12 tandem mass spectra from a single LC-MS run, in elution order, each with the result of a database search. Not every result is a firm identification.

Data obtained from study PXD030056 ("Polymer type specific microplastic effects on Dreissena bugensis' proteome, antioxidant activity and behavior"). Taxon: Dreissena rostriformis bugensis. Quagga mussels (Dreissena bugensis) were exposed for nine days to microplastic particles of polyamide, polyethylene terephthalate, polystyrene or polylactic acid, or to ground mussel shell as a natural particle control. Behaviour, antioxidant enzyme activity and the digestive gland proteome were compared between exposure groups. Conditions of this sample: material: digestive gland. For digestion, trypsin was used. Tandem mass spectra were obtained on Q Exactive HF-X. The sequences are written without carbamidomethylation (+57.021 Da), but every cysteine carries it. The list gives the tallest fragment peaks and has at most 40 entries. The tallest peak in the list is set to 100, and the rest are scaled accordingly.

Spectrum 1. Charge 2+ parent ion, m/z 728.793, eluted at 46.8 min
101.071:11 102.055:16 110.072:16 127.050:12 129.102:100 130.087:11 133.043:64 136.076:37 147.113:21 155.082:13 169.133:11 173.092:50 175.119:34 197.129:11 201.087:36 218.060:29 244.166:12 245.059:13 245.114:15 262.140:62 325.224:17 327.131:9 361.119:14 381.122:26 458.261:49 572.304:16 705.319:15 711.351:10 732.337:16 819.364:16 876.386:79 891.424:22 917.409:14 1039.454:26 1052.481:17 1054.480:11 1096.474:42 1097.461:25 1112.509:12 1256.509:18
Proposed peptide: unidentified

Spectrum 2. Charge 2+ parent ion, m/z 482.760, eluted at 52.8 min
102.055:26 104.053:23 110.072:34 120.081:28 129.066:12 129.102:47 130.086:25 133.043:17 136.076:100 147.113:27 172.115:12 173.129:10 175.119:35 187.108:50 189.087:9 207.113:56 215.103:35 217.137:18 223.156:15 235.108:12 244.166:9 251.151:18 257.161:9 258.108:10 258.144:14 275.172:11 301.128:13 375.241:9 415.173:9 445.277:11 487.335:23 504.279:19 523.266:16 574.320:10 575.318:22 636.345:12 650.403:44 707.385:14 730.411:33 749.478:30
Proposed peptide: SFGVEGLQK (0.95)
Elemental formula: C43H69N11O14
Peaks accounted for: 102.055 imm E, 120.081 imm F, 129.102 y1-H2O, 130.086 y1-NH3, 147.113 y1, 207.113 a2, 235.108 b2, 257.161 y2-H2O, 258.144 y2-NH3, 275.172 y2, 445.277 y4, 574.320 y5, 730.411 y7

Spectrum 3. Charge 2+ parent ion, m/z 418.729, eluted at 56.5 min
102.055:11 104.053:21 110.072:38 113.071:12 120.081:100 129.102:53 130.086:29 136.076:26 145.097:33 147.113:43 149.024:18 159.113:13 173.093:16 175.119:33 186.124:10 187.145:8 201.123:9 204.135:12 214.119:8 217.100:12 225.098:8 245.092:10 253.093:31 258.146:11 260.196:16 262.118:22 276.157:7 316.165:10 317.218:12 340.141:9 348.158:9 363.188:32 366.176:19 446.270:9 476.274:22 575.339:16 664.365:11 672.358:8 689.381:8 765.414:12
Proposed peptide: FNVLSEK (0.95)
Elemental formula: C38H61N9O12
Peaks accounted for: 102.055 imm E, 120.081 imm F, 129.102 y1-H2O, 130.086 y1-NH3, 147.113 y1, 245.092 b2-NH3, 258.146 y2-H2O, 262.118 b2, 276.157 y2, 363.188 y3, 476.274 y4, 575.339 y5, 672.358 y6-NH3, 689.381 y6

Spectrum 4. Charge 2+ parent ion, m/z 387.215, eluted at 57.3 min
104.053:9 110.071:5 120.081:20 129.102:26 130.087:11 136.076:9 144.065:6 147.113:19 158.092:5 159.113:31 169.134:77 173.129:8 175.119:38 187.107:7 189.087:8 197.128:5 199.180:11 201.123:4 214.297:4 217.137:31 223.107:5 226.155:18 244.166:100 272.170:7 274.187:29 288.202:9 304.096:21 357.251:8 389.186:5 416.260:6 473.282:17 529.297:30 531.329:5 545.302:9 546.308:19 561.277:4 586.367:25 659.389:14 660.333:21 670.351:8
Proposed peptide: LGDMPLK (0.45); else LGDMLPK (0.05); else another sequence or form (0.50)
Peaks accounted for (first sequence): 104.053 imm M, 129.102 y1-H2O, 130.087 y1-NH3, 147.113 y1, 357.251 y3, 660.333 y6

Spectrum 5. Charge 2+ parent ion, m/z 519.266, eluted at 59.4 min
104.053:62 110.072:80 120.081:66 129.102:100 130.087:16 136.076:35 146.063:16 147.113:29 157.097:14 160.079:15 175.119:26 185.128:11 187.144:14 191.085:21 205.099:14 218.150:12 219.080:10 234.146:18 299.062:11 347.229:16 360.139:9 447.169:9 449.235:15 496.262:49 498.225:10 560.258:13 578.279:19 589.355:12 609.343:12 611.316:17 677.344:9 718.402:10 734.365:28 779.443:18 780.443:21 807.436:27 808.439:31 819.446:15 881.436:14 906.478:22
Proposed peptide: MSTEEIISK (0.90)
Elemental formula: C43H76N10O17S
Peaks accounted for: 104.053 imm M, 129.102 y1-H2O, 130.087 y1-NH3, 147.113 y1, 191.085 a2, 219.080 b2, 234.146 y2, 347.229 y3, 360.139 int TEE, 447.169 int STEE, 589.355 y5, 718.402 y6, 819.446 y7, 906.478 y8

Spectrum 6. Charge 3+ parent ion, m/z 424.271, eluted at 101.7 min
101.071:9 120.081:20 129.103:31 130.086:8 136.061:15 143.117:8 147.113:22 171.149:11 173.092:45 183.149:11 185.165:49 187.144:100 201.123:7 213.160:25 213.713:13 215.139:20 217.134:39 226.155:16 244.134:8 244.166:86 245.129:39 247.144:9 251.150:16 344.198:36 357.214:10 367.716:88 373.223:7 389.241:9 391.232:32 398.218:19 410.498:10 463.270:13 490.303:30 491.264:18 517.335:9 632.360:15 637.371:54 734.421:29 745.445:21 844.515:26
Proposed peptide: TLLVVLDKLEK (0.99)
Elemental formula: C59H107N13O17
Peaks accounted for: 129.103 y1-H2O, 130.086 y1-NH3, 147.113 y1, 187.144 a2, 215.139 b2, 357.214 int LDK, 373.223 y6(2+), 389.241 y3, 517.335 y4, 632.360 y5, 745.445 y6, 844.515 y7

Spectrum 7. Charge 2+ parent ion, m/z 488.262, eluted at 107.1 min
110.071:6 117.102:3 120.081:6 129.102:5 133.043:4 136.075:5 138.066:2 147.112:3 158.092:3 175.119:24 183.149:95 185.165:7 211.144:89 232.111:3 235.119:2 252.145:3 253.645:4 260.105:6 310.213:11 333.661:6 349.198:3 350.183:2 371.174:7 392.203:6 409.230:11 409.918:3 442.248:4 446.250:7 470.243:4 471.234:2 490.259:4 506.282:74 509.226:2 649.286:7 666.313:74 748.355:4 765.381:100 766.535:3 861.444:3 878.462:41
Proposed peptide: none found

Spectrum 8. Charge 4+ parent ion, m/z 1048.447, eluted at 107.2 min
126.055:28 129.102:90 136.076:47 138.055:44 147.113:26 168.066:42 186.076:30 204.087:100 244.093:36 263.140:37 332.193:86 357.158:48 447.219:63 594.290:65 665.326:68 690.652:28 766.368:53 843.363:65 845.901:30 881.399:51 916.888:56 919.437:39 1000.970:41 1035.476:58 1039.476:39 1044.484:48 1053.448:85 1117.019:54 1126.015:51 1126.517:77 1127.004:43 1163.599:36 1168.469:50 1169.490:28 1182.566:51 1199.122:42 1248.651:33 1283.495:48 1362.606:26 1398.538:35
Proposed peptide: AKGVTVDEHSISEAHEFYSYLQEDADDDGDDTDFGGQK (0.60); else another sequence or form (0.40)
Peaks accounted for: 129.102 y1-H2O, 136.076 imm Y, 147.113 y1, 332.193 y3, 845.901 b16(2+), 919.437 b17(2+), 1000.970 b18(2+), 1035.476 b19-H2O(2+), 1044.484 b19(2+), 1117.019 b20-H2O(2+), 1126.015 b20(2+), 1126.517 b20(2+) 13C, 1168.469 y21-H2O(2+), 1182.566 b21(2+)

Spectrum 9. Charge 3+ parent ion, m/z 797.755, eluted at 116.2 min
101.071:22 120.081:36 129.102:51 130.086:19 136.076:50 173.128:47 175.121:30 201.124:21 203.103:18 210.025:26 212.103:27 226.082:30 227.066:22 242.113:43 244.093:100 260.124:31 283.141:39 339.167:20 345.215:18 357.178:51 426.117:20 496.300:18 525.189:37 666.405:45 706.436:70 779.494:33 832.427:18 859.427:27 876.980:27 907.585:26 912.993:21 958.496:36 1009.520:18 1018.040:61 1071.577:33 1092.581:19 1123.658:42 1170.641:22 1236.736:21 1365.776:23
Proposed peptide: unassigned

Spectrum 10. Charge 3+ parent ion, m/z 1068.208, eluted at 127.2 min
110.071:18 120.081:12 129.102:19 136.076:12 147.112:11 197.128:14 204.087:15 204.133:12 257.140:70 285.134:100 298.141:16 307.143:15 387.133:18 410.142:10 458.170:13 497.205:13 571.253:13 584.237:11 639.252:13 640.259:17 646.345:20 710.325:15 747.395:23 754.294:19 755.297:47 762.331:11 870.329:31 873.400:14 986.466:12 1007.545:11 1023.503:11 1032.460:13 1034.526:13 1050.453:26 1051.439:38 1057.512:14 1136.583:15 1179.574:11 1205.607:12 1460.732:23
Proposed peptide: no reliable match

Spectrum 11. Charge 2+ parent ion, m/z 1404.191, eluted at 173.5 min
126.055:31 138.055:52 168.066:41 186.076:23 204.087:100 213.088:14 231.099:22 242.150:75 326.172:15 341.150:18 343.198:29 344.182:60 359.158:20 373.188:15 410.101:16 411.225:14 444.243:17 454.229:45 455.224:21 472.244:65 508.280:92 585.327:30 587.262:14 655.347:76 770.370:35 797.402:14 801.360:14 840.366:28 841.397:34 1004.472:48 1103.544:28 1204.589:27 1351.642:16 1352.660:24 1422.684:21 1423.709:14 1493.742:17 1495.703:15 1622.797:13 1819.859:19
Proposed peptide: none found

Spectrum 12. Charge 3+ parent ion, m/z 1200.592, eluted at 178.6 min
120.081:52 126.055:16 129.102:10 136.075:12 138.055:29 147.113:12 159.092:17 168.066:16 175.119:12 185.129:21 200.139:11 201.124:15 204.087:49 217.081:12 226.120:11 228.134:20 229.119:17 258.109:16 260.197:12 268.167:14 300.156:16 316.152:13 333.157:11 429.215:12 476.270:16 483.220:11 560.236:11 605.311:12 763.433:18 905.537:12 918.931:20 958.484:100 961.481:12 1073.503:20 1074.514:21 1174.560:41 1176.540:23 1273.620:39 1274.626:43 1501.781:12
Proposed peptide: no peptide assigned